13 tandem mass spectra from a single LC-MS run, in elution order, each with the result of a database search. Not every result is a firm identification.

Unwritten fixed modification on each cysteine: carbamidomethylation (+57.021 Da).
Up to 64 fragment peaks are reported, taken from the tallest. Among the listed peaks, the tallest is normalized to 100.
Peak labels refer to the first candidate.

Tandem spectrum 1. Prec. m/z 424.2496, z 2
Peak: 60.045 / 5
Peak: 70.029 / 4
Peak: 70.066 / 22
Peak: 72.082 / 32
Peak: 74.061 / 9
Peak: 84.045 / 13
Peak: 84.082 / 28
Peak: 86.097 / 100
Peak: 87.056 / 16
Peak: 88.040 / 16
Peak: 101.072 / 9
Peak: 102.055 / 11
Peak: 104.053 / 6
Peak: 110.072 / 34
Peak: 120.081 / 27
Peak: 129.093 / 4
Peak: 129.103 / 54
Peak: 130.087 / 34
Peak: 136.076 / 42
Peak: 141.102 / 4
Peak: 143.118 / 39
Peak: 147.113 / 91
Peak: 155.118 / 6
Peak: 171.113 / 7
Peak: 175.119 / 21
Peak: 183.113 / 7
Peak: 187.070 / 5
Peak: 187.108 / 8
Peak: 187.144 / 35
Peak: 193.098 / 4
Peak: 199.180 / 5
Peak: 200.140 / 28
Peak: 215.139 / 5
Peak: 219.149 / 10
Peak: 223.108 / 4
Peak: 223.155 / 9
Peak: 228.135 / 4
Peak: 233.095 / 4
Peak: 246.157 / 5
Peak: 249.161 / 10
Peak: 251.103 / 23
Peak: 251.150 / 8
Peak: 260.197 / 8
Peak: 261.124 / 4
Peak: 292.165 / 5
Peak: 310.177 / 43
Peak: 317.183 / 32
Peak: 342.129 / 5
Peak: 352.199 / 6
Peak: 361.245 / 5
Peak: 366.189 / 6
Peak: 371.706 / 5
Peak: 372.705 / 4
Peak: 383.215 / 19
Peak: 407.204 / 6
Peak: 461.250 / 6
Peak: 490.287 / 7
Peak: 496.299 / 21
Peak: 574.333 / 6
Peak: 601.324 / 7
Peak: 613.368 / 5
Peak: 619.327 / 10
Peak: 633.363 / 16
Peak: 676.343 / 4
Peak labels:
* 175.119 = y1
* 246.157 = y2
* 383.215 = y3
* 496.299 = y4
* 633.363 = y5
* 317.183 = y5²⁺
* 215.139 = b2
* 352.199 = b3
* 366.189 = y3-NH3
* 74.061 = a1
* 187.144 = a2
* 86.097 = immonium L/I
* 110.072 = immonium H
Hits:
1. TIHIHAR	95%
Bond coverage: 5 of 6
Peptide ends: one end was not made by the enzyme

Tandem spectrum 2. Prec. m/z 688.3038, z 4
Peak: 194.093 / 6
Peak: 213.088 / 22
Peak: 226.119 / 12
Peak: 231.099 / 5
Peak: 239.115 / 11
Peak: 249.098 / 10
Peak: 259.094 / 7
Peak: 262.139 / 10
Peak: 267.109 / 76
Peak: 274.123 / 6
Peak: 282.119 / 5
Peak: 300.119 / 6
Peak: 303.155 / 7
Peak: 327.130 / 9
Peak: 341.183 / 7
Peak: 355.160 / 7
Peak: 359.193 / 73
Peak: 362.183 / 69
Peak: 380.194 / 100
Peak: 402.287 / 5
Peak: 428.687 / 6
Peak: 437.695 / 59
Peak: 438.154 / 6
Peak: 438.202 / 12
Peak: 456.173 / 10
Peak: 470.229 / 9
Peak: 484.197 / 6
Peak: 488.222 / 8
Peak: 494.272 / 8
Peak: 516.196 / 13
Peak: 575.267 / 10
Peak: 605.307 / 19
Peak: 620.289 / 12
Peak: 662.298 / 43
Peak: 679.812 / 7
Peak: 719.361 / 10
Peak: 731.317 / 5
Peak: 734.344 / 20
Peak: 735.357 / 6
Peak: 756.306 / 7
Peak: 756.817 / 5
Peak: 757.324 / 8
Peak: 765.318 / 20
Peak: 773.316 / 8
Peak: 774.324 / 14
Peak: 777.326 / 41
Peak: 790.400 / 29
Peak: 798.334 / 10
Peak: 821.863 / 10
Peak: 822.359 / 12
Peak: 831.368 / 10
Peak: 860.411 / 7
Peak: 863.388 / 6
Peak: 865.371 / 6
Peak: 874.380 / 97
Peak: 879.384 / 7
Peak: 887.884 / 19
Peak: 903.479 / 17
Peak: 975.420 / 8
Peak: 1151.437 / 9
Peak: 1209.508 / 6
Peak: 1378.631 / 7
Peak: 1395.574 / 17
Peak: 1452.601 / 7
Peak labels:
* 262.139 = y2
* 359.193 = y3
* 575.267 = y5
* 662.298 = y6
* 777.326 = y7
* 874.380 = y8
* 437.695 = y8²⁺
* 975.420 = y9
* 488.222 = y9²⁺
* 267.109 = b2
* 380.194 = b3
* 605.307 = b5
* 303.155 = b5²⁺
* 734.344 = b6
* 863.388 = b7
* 774.324 = b14²⁺
* 887.884 = b16²⁺
* 341.183 = y3-H2O
* 470.229 = y4-H2O
* 428.687 = y8-H2O²⁺
* 679.812 = y13-H2O²⁺
* 249.098 = b2-H2O
* 362.183 = b3-H2O
* 765.318 = b14-H2O²⁺
* 821.863 = b15-H2O²⁺
* 822.359 = b15-NH3²⁺
* 239.115 = a2
* 213.088 = internal-PD
* 226.119 = internal-PQ
* 231.099 = internal-EE-CO
* 259.094 = internal-EE
* 282.119 = internal-SGH
* 300.119 = internal-PDS
* 355.160 = internal-PQE
* 516.196 = internal-PDSSE
Hits:
1. HEIPQEENDSGHSSINTPDSSEPDK at M+1	99%
Bond coverage: 13 of 24

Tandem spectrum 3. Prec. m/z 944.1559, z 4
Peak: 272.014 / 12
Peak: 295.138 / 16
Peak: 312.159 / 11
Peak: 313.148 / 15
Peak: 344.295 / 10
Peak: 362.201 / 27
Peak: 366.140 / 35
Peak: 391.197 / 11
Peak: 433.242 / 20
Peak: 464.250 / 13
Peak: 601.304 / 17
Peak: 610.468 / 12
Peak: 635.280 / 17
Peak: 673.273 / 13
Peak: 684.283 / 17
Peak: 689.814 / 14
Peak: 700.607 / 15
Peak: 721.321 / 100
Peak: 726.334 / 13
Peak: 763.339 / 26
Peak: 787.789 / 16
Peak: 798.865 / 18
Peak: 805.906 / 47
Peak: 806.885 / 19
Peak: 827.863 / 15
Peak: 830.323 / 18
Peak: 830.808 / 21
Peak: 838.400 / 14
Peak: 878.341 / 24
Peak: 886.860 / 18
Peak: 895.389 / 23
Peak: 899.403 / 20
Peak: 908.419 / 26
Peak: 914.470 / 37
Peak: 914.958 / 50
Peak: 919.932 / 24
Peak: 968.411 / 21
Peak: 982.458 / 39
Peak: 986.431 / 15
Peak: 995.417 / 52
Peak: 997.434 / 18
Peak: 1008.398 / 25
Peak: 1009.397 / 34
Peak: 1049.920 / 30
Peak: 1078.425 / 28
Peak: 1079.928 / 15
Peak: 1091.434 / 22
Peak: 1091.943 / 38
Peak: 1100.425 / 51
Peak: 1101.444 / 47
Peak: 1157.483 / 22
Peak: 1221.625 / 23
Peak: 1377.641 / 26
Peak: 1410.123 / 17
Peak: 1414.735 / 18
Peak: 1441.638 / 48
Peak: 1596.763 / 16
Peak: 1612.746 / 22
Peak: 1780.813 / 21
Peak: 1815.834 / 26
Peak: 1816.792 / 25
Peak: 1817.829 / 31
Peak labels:
* 362.201 = y3
* 433.242 = y4
* 838.400 = y7
* 982.458 = y9
* 1441.638 = y13
* 721.321 = y13²⁺
* 684.283 = b6
* 830.323 = b14²⁺
* 886.860 = b15²⁺
* 1008.398 = b17²⁺
* 908.419 = y8-NH3
* 1377.641 = y13-CH4SO
* 878.341 = b8-H2O
* 1049.920 = b18-H2O²⁺
* 1100.425 = b19-H2O²⁺
* 1157.483 = b20-NH3²⁺
* 295.138 = internal-PSQ-H2O
* 313.148 = internal-PSQ
Hits:
1. MVDSNHPDYSHECSIDQTTIPSQM(ox)GSNQYASQK at M+2	80%
2. MVDSNHPDYSHECSIDQTTIP(ox)SQMGSNQYASQK at M+2	5%

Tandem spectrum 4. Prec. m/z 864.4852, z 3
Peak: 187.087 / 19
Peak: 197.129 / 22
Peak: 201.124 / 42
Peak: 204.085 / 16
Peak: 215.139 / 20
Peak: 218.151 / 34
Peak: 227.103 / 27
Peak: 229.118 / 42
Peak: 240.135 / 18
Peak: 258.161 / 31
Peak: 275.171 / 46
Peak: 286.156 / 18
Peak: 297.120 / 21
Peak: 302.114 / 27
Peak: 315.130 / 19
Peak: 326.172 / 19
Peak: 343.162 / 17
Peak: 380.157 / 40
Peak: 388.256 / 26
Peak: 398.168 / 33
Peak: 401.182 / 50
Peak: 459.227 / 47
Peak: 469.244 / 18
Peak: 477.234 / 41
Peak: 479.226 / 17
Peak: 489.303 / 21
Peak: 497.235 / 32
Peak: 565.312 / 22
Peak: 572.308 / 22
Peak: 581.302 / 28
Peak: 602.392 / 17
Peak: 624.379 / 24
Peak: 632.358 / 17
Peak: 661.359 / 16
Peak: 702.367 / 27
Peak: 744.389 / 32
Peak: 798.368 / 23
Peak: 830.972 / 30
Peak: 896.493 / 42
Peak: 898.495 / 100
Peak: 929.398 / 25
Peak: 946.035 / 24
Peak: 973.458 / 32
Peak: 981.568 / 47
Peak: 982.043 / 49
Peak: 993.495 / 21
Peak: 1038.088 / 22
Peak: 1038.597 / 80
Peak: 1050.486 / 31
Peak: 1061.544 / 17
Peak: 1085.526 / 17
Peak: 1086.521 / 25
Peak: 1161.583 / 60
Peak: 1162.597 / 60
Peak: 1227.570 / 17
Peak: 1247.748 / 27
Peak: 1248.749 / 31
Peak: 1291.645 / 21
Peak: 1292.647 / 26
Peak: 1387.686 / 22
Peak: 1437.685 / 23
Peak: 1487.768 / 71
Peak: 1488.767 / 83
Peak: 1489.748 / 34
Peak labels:
* 218.151 = y2
* 1247.748 = y12
* 624.379 = y12²⁺
* 830.972 = y16²⁺
* 896.493 = y17²⁺
* 946.035 = y18²⁺
* 1038.088 = y20²⁺
* 315.130 = b3
* 201.124 = y2-NH3
* 297.120 = b3-H2O
* 398.168 = b4-H2O
* 497.235 = b5-H2O
* 1038.597 = y20²⁺ isotope
* 1248.749 = y12 isotope
Hits:
1. EGQTVIAVMGIQDPVRPEVPAAIAK at M+2	90%
Bond coverage: 7 of 24

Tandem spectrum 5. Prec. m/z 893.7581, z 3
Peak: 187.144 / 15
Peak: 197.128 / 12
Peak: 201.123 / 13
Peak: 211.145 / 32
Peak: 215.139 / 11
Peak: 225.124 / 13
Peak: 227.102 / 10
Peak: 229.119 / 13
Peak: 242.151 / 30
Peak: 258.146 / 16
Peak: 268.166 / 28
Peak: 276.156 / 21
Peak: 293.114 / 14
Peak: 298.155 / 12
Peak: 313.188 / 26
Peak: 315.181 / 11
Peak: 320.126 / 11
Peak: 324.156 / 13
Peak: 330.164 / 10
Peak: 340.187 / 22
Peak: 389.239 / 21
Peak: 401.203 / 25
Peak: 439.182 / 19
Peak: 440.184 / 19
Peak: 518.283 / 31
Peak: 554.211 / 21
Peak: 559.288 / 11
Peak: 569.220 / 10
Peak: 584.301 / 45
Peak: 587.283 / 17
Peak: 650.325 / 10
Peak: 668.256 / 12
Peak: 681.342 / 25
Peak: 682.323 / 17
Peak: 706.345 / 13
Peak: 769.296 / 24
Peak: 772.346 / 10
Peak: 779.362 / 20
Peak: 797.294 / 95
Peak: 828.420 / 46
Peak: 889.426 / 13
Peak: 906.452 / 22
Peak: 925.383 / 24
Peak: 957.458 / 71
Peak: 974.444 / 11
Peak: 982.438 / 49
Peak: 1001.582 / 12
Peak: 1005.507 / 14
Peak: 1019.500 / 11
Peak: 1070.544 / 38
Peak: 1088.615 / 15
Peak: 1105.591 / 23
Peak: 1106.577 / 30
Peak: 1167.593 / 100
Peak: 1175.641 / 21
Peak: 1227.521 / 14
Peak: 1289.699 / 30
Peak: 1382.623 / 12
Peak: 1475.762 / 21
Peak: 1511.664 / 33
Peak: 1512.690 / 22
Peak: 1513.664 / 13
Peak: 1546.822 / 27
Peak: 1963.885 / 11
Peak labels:
* 276.156 = y2
* 389.239 = y3
* 518.283 = y4
* 681.342 = y5
* 828.420 = y6
* 957.458 = y7
* 1070.544 = y8
* 1167.593 = y9
* 584.301 = y9²⁺
* 1963.885 = y17
* 982.438 = y17²⁺
* 401.203 = b4
* 587.283 = b5
* 1382.623 = b13
* 1511.664 = b14
* 258.146 = y2-H2O
* 268.166 = b3-H2O
* 559.288 = a5
* 187.144 = internal-TL-CO
* 197.128 = internal-TL-H2O
* 201.123 = internal-LD-CO
* 211.145 = internal-PI
* 215.139 = internal-TL
* 227.102 = internal-PE
* 229.119 = internal-LD
* 293.114 = internal-YE
* 315.181 = internal-WK
* 324.156 = internal-PPE
* 330.164 = internal-TLD
* 340.187 = internal-EPI
* 439.182 = internal-PPED
* 440.184 = internal-EFY
* 554.211 = internal-PPEDD
* 569.220 = internal-EFYE
* 779.362 = internal-PIEFYE
Hits:
1. ATLDWKPPEDDGGEPIEFYEIEK at M+1	99%
Bond coverage: 12 of 22

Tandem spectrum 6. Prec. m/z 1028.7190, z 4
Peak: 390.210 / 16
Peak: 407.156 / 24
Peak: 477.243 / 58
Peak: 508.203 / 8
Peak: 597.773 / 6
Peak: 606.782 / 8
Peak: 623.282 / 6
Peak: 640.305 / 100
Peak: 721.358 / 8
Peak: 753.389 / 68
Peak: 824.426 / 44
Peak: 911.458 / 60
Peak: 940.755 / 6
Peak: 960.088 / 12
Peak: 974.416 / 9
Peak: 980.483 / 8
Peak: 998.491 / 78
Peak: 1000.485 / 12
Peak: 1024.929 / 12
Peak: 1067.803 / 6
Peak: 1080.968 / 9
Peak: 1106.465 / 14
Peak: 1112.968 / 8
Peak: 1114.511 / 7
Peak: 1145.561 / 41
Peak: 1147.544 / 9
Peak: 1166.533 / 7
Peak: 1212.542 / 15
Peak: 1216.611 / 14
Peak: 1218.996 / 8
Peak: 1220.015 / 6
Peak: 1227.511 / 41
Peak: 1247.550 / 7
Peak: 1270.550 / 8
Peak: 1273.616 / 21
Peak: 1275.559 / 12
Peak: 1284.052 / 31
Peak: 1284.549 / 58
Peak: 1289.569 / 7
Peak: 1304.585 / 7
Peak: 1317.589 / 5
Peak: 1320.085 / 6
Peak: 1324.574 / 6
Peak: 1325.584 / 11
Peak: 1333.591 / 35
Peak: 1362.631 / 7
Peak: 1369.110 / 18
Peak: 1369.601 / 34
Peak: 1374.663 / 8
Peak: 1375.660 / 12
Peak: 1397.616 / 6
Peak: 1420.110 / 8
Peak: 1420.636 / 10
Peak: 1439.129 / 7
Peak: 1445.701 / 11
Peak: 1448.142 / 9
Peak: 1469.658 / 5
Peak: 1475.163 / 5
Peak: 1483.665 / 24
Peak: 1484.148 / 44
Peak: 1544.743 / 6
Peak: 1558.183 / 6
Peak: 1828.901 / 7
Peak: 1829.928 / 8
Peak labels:
* 390.210 = y3
* 477.243 = y4
* 640.305 = y5
* 753.389 = y6
* 824.426 = y7
* 911.458 = y8
* 998.491 = y9
* 1145.561 = y10
* 1216.611 = y11
* 1273.616 = y12
* 1374.663 = y13
* 1445.701 = y14
* 407.156 = b3
* 508.203 = b4
* 1227.511 = b21²⁺
* 1284.052 = b22²⁺
* 1333.591 = b23²⁺
* 1369.110 = b24²⁺
* 1448.142 = b26²⁺
* 1483.665 = b27²⁺
* 623.282 = y5-NH3
* 980.483 = y9-H2O
* 1325.584 = b12-H2O
* 1218.996 = b21-NH3²⁺
* 1324.574 = b23-H2O²⁺
* 1439.129 = b26-H2O²⁺
* 1284.549 = b22²⁺ isotope
* 1369.601 = b24²⁺ isotope
* 1375.660 = y13 isotope
Hits:
1. NEYTSGSSYRPTNMYTSHFDDIVATGAFSSALYSTNR at M+1	85%
Bond coverage: 16 of 36

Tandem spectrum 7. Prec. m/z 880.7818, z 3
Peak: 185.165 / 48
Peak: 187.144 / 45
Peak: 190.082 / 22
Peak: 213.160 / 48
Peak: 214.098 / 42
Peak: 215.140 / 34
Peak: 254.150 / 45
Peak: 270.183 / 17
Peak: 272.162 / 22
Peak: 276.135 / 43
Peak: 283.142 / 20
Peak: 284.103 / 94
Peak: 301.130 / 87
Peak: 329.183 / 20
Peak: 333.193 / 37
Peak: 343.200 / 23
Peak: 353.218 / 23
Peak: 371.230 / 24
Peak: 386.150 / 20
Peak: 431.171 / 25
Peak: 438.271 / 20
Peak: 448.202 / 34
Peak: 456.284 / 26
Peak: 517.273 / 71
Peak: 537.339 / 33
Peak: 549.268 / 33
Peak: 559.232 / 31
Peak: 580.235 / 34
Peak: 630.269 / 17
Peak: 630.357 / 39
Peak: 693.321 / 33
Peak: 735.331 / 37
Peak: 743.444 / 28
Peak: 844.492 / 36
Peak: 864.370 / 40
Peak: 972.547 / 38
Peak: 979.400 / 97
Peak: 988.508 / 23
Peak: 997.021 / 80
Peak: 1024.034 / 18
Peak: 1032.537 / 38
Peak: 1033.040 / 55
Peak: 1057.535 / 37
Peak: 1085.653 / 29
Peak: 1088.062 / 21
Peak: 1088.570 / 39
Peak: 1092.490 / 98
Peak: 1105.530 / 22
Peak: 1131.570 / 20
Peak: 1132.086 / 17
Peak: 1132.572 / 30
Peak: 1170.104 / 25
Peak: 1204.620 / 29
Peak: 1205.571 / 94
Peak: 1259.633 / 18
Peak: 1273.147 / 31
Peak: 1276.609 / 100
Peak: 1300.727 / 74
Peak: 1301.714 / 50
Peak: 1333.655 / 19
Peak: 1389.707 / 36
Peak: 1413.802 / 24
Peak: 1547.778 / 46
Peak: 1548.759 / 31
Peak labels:
* 517.273 = y5
* 630.357 = y6
* 743.444 = y7
* 844.492 = y8
* 972.547 = y9
* 1300.727 = y12
* 1413.802 = y13
* 997.021 = y18²⁺
* 1032.537 = y19²⁺
* 1170.104 = y21²⁺
* 301.130 = b2
* 448.202 = b3
* 329.183 = y3-NH3
* 988.508 = y18-NH3²⁺
* 1024.034 = y19-NH3²⁺
* 1088.062 = y20-NH3²⁺
* 284.103 = b2-NH3
* 431.171 = b3-NH3
* 559.232 = b4-NH3
* 630.269 = b5-NH3
* 343.200 = internal-LQT
* 456.284 = internal-LQTL
* 580.235 = internal-PTDEH
* 693.321 = internal-PTDEHI
* 1033.040 = y19²⁺ isotope
* 1088.570 = y20-NH3²⁺ isotope
Hits:
1. WNFQAPTDEHISQLQTLLGNQAK at M+1	99%
Bond coverage: 11 of 22

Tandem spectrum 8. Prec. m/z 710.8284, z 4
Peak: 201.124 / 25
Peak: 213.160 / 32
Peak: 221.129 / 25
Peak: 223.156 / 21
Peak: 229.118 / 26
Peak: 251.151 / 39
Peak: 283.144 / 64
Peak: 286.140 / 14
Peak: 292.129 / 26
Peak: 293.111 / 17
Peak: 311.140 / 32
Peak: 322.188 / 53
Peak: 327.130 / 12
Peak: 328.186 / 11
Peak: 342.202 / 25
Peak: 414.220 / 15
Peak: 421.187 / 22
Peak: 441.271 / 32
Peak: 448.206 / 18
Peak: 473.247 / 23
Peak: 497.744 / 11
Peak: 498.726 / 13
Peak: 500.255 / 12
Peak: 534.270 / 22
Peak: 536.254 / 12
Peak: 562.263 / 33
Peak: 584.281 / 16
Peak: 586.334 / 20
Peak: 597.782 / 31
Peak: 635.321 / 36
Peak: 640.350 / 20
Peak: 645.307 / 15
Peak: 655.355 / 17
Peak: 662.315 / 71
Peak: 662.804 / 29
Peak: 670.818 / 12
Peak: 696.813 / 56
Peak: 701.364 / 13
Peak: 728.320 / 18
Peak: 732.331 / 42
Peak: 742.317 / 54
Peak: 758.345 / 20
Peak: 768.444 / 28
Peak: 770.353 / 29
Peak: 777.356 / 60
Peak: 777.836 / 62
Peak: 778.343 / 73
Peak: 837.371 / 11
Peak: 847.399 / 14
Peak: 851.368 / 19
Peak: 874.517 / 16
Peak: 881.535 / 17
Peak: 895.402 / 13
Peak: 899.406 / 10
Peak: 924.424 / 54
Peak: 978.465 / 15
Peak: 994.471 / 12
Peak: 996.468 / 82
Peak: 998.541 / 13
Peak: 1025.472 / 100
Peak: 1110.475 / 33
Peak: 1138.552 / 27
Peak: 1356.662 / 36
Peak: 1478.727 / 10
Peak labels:
* 421.187 = y3
* 534.270 = y4
* 777.356 = y6
* 924.424 = y7
* 1025.472 = y8
* 1138.552 = y9
* 1356.662 = y11
* 251.151 = b2
* 758.345 = b6
* 895.402 = b7
* 448.206 = b7²⁺
* 994.471 = b8
* 497.744 = b8²⁺
* 562.263 = b9²⁺
* 597.782 = b10²⁺
* 742.317 = b12²⁺
* 777.836 = b13²⁺
* 851.368 = b14²⁺
* 645.307 = y5-NH3
* 899.406 = b15-NH3²⁺
* 223.156 = a2
* 201.124 = internal-LS
* 229.118 = internal-VE
* 292.129 = internal-YQ
* 293.111 = internal-EY
* 778.343 = b13²⁺ isotope
Hits:
1. HLSEYQHVEAECAFITFDQLMDR at M+1	99%
Bond coverage: 14 of 22

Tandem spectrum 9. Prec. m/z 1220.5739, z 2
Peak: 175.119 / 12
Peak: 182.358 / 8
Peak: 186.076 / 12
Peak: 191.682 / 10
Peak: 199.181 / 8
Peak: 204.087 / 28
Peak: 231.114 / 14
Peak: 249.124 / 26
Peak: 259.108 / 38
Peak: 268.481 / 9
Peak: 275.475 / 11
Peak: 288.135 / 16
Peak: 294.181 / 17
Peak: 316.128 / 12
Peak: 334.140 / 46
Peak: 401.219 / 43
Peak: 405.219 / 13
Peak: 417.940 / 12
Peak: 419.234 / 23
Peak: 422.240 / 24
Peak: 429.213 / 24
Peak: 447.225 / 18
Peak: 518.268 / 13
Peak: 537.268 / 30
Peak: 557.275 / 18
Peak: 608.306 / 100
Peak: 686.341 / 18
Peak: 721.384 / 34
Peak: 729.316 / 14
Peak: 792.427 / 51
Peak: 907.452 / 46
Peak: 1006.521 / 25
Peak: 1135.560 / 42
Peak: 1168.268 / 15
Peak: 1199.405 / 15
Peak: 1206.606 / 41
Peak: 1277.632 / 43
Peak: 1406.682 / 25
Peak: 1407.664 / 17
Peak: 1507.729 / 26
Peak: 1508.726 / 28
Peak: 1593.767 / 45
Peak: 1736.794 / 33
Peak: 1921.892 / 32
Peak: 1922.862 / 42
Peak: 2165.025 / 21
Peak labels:
* 294.181 = y2
* 422.240 = y3
* 537.268 = y4
* 608.306 = y5
* 721.384 = y6
* 792.427 = y7
* 907.452 = y8
* 1006.521 = y9
* 1135.560 = y10
* 1206.606 = y11
* 1277.632 = y12
* 1406.682 = y13
* 1507.729 = y14
* 1736.794 = y16
* 1921.892 = y18
* 334.140 = b3
* 447.225 = b4
* 518.268 = b5
* 405.219 = y3-NH3
* 259.108 = b2-H2O
* 316.128 = b3-H2O
* 429.213 = b4-H2O
* 557.275 = b6-H2O
* 249.124 = a2
* 1508.726 = y14 isotope
Hits:
1. EFGIAGQNDTEAAEVDAIADQFK at M+1	95%
Bond coverage: 17 of 22

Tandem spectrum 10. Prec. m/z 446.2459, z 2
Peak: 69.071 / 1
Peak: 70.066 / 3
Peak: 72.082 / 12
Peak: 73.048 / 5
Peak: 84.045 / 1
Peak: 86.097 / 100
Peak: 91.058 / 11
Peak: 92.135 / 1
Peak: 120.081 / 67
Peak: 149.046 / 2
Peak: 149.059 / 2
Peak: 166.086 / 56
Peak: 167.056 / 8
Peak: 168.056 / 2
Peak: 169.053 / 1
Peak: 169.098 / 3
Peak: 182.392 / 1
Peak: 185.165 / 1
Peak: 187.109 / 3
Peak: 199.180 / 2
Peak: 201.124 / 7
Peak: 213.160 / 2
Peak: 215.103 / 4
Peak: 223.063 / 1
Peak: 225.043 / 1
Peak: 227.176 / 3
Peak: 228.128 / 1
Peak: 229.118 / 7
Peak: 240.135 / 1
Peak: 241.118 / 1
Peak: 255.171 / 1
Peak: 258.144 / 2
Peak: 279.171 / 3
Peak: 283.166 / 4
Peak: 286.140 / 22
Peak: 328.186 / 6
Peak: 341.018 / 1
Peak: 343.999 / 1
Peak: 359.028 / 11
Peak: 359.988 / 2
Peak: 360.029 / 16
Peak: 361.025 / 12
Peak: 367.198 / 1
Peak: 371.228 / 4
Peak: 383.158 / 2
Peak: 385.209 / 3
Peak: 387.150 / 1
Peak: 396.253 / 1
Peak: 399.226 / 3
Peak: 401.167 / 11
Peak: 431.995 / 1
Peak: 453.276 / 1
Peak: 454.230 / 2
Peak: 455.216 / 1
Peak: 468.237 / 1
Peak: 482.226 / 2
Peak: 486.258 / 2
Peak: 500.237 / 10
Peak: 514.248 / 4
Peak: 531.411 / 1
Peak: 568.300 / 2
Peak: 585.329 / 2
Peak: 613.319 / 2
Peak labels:
* 166.086 = y1
* 279.171 = y2
* 215.103 = b2
* 328.186 = b3
* 385.209 = b4
* 500.237 = b5
* 613.319 = b6
* 367.198 = b4-H2O
* 482.226 = b5-H2O
* 187.109 = a2
* 585.329 = a6
* 199.180 = internal-IL-CO
* 201.124 = internal-DI-CO
* 227.176 = internal-IL
* 229.118 = internal-DI
* 286.140 = internal-DIG
* 399.226 = internal-IGDI
* 401.167 = internal-DIGD
* 72.082 = immonium V
* 86.097 = immonium L/I
* 120.081 = immonium F
Hits:
1. VDIGDILF	95%
Bond coverage: 6 of 7
Peptide ends: one end was not made by the enzyme

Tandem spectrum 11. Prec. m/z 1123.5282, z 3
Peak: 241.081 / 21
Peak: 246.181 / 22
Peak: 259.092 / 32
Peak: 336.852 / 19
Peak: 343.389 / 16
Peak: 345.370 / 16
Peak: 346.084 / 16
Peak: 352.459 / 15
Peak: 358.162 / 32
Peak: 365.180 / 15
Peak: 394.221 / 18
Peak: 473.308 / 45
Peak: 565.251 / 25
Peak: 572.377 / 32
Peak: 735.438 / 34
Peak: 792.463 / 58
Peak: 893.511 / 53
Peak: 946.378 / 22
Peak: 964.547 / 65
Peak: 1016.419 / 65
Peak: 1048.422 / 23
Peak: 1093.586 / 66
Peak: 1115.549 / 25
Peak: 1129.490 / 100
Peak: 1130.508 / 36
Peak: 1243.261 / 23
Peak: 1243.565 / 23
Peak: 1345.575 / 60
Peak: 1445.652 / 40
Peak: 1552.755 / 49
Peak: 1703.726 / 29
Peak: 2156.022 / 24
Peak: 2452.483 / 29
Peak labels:
* 246.181 = y2
* 473.308 = y4
* 572.377 = y5
* 735.438 = y6
* 792.463 = y7
* 893.511 = y8
* 964.547 = y9
* 1093.586 = y10
* 1016.419 = b9
* 1345.575 = b12
* 241.081 = internal-EE-H2O
* 259.092 = internal-EE
* 358.162 = internal-EVE
Hits:
1. VPCPTCTEALSEVEEIDDDIEATGYVQVVK at M+2	90%
Bond coverage: 10 of 29

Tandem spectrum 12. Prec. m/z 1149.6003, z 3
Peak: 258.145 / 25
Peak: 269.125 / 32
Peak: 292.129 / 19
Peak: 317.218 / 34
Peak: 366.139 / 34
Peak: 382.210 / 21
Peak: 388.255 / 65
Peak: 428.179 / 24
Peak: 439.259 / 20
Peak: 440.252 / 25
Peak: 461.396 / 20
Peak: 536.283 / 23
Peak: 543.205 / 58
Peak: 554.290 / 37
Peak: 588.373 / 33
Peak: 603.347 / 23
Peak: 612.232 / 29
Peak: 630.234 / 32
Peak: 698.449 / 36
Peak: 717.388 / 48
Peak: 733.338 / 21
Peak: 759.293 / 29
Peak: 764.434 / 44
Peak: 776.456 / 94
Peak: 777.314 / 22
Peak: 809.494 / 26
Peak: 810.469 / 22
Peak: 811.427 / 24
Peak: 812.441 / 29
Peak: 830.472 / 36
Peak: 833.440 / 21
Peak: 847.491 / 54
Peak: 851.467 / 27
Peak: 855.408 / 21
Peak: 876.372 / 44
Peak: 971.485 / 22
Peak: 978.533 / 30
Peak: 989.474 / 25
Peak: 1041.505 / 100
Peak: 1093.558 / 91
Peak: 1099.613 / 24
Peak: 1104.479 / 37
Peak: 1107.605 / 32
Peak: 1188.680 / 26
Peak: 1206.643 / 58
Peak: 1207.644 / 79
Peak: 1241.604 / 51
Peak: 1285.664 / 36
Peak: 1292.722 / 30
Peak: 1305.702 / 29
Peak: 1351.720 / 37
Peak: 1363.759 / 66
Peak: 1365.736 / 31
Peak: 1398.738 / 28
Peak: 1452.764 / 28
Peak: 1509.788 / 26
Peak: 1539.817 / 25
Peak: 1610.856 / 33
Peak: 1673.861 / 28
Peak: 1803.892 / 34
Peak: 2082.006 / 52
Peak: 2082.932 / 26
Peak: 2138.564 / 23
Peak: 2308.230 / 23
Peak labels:
* 317.218 = y3
* 388.255 = y4
* 588.373 = y6
* 776.456 = y8
* 847.491 = y9
* 978.533 = y10
* 1093.558 = y11
* 1206.643 = y12
* 1305.702 = y13
* 1452.764 = y14
* 1539.817 = y15
* 2082.006 = y21
* 1041.505 = y21²⁺
* 258.145 = b3
* 811.427 = b9
* 1292.722 = b14
* 1363.759 = b15
* 830.472 = y9-NH3
* 428.179 = internal-PGTGD
* 440.252 = internal-PALGT
* 543.205 = internal-PGTGDD
* 554.290 = internal-PALGTN
* 1207.644 = y12 isotope
Hits:
1. SAVPALGTNPISLAAPGTGDDSFVLDMASTTVAIGK at M+2	90%
Bond coverage: 15 of 35

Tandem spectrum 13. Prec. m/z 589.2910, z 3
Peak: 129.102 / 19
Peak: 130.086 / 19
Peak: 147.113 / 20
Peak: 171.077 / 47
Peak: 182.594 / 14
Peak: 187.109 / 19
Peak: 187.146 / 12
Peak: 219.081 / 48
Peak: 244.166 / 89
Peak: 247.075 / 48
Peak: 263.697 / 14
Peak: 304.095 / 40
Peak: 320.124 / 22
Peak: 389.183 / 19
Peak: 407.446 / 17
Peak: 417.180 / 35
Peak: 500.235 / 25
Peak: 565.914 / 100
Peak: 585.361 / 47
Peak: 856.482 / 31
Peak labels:
* 147.113 = y1
* 244.166 = y2
* 585.361 = y5
* 856.482 = y8
* 247.075 = b2
* 304.095 = b3
* 417.180 = b4
* 129.102 = y1-H2O
* 130.086 = y1-NH3
* 219.081 = a2
* 389.183 = a4
* 320.124 = internal-FGD
Hits:
1. DMGLMDVFGDVIDIPK at M+1	90%
Bond coverage: 7 of 15

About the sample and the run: Peptides were produced with trypsin as the protease. For these spectra the fragmentation method was HCD.